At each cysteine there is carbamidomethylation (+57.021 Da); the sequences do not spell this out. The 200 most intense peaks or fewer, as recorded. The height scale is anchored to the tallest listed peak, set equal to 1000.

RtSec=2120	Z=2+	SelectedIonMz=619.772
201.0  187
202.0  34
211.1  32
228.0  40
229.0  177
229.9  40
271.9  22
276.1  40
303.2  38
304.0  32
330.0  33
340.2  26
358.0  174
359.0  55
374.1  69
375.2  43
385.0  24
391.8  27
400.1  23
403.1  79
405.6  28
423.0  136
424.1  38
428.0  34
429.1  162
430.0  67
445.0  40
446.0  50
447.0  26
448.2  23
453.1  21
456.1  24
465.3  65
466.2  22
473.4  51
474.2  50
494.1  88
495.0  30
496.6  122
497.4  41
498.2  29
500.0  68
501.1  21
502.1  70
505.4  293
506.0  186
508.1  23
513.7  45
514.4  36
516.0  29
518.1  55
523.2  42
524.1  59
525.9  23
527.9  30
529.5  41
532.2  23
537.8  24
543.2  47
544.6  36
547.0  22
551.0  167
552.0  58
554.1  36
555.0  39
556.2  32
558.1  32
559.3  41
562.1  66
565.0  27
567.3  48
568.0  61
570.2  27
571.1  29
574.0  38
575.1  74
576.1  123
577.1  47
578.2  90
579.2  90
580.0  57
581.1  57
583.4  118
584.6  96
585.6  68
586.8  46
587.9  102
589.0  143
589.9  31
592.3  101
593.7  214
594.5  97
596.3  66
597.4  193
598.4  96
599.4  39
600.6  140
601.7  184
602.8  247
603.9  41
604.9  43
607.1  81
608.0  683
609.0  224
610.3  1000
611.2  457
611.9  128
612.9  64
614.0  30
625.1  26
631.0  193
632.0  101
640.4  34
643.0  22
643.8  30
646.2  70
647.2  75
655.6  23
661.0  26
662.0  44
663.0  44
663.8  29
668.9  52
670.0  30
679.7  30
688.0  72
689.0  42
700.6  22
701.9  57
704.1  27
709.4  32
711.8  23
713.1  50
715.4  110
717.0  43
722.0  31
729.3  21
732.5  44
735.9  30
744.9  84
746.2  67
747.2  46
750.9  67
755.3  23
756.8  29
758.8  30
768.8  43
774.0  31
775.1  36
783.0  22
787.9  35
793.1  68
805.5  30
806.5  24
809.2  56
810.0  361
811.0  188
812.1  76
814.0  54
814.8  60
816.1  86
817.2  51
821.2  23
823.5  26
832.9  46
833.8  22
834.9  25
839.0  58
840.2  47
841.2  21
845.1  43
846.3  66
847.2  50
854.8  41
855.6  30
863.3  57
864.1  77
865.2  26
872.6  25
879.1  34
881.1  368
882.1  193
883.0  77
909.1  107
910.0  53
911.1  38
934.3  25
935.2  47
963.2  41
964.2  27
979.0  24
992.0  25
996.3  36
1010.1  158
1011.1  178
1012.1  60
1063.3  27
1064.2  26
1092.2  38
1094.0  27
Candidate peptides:
1. DLEAW[Oxidation]GGAM[Oxidation]EK - fairly confident
Formula: C52H79N13O20S; Monoisotopic mass: 1237.5285 Da; Backbone bonds with an ion: 9 of 10; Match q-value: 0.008; Neutral mass: 1237.529 Da
Interpreted peaks:
mz,ion
201.0,a2
229.0,b2
358.0,b3
359.0,b3 isotope
423.0,y3
424.1,y3 isotope
429.1,b4
494.1,y4
495.0,y4 isotope
551.0,y5
552.0,y5 isotope
608.0,y6
609.0,y6 isotope
610.3,precursor-H2O++
631.0,b5
632.0,b5 isotope
810.0,y7
811.0,y7 isotope
816.1,b8
817.2,b8 isotope
881.1,y8
882.1,y8 isotope
963.2,b9
964.2,b9 isotope
1010.1,y9
1092.2,b10

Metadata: The proteins underwent trypsin digestion. Fragmentation method: CID. Low-resolution MS/MS; allow 0.5 m/z on fragment masses.